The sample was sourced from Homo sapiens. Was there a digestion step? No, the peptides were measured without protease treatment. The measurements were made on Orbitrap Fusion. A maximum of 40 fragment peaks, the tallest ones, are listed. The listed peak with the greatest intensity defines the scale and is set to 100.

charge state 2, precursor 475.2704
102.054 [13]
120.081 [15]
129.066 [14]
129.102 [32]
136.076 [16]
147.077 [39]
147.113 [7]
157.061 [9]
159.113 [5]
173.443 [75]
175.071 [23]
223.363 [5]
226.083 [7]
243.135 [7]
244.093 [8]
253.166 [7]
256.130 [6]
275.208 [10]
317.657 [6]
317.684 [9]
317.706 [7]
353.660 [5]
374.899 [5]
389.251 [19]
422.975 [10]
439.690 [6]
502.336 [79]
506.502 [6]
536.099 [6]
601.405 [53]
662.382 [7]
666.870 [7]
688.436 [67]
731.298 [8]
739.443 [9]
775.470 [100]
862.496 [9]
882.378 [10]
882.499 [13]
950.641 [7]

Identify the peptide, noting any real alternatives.
1. SSSSVLRTL (prob. 99%)

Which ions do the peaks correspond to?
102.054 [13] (?)
120.081 [15] (?)
129.066 [14] (?)
129.102 [32] (?)
136.076 [16] (?)
147.077 [39] (a2)
147.113 [7] (?)
157.061 [9] (b2-H2O)
159.113 [5] (?)
173.443 [75] (?)
175.071 [23] (b2)
223.363 [5] (?)
226.083 [7] (?)
243.135 [7] (?)
244.093 [8] (b3-H2O)
253.166 [7] (?)
256.130 [6] (?)
275.208 [10] (?)
317.657 [6] (?)
317.684 [9] (?)
317.706 [7] (?)
353.660 [5] (?)
374.899 [5] (?)
389.251 [19] (y3)
422.975 [10] (?)
439.690 [6] (?)
502.336 [79] (y4)
506.502 [6] (?)
536.099 [6] (?)
601.405 [53] (y5)
662.382 [7] (?)
666.870 [7] (?)
688.436 [67] (y6)
731.298 [8] (?)
739.443 [9] (?)
775.470 [100] (y7)
862.496 [9] (y8)
882.378 [10] (?)
882.499 [13] (?)
950.641 [7] (?)

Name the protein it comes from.
Mucin-16 (MUC16, Q8WXI7), residues 3899 to 3907.

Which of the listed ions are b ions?
b2.

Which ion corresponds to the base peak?
m/z 775.470 is assigned as y7, that is, the last 7 residues (SSVLRTL), charge 1+.

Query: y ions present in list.
y3, y4, y5, y6, y7 and y8.